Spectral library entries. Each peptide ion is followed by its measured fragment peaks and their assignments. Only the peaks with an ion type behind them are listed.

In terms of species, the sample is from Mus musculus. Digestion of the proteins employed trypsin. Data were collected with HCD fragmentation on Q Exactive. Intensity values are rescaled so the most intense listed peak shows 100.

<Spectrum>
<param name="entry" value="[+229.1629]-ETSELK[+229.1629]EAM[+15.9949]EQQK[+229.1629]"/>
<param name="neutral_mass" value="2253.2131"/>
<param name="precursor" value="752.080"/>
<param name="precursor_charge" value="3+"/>
<mz_array>230.170 331.219 359.213 376.276 460.262 504.335 573.843 615.366 632.393 638.363 673.882 676.336 730.746 761.434 789.420 844.470 915.511 916.512 1044.556</mz_array>
<intensity_array>85 11 21 27 7 12 18 5 12 19 16 19 100 9 9 15 13 13 6</intensity_array>
<annotation>"whole tag" "a1" "b1" "y1" "b2" "y2" "b6 2+" "y3-NH3" "y3" "b7 2+" "b8 2+" "b4" "prec-CH4SO 3+" "y4" "b5" "y5-CH4SO" "y6-CH4SO" "y6-CH4SO iso1" "y7-CH4SO"</annotation>
</Spectrum>
Confidence: 0.99

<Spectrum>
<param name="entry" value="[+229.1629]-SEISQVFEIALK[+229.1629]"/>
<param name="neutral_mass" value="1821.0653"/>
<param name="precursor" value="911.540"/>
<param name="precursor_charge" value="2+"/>
<mz_array>120.081 230.170 289.208 317.203 376.276 418.250 446.245 489.361 531.335 559.330 560.398 646.363 673.481 746.427 756.409 774.420 873.488 949.592 1020.559 1149.600</mz_array>
<intensity_array>27 100 6 14 65 16 54 26 6 18 30 12 13 7 7 27 19 9 8 14</intensity_array>
<annotation>"F immonium" "whole tag" "a1" "b1" "y1" "a2" "b2" "y2" "a3" "b3" "y3" "b4" "y4" "a5" "b5-H2O" "b5" "b6" "y6" "b7" "b8"</annotation>
</Spectrum>
Confidence: 0.99